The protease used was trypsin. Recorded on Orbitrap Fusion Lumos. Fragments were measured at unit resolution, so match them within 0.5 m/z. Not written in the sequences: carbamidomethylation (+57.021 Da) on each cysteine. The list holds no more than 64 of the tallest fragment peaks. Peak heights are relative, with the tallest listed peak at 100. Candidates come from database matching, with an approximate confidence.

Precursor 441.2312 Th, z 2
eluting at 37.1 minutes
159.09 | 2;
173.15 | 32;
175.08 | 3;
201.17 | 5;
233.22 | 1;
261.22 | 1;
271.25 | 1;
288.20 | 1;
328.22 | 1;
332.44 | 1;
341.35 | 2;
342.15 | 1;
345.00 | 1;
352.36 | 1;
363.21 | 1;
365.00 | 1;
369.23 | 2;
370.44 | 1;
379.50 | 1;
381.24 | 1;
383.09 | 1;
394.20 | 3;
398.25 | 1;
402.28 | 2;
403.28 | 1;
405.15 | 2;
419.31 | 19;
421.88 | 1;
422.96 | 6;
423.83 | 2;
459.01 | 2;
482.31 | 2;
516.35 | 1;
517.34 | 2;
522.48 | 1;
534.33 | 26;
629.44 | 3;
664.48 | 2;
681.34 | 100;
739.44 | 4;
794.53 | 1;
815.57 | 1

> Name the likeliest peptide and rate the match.
* SLFDMIR - firm

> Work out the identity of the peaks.
175.08 → y1
419.31 → y3
534.33 → y4
681.34 → y5
201.17 → b2
402.28 → y3-NH3
664.48 → y5-NH3
173.15 → a2

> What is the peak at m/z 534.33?
The identity of the m/z 534.33 peak is y4: the last 4 residues (DMIR), charge 1+.